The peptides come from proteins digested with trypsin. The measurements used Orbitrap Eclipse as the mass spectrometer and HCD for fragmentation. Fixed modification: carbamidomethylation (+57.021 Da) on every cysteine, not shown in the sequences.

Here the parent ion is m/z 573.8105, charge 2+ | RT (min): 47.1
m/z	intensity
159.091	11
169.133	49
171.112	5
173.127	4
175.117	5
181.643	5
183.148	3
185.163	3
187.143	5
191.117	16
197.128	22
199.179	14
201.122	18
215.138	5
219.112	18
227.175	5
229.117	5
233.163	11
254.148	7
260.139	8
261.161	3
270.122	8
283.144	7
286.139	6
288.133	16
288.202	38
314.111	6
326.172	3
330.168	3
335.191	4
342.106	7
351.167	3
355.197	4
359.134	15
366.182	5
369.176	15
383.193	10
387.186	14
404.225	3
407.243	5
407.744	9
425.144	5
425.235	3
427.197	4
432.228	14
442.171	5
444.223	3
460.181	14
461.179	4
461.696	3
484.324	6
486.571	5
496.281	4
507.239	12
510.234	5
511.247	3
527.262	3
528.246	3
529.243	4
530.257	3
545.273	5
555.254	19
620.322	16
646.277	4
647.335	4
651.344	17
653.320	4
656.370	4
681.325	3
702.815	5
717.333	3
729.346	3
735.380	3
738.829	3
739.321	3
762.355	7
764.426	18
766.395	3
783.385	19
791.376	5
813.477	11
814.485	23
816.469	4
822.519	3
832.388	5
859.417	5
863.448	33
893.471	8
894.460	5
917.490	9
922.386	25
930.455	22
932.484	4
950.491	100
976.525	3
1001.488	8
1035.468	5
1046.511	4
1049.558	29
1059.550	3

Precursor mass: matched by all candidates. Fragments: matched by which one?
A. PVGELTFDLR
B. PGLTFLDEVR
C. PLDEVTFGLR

A = PVGELTFDLR. Matched b and y ions by option: 13 for A, 2 for B and 5 for C.

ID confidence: 0.99
What each peak is: {"y1 +R": 175.12, "y2 +L": 288.20, "y5 +TFD": 651.34, "y5++": 326.17, "y6 +L": 764.43, "y7 +E": 893.47, "y8 +G": 950.49, "y9 +V": 1049.56, "b2 +PV": 197.13, "b3 +G": 254.15, "b4 +E": 383.19, "b5 +L": 496.28, "b8 +TFD": 859.42, "y8-H2O": 932.48, "a2": 169.13, "a4": 355.20, "internal VGE": 286.14}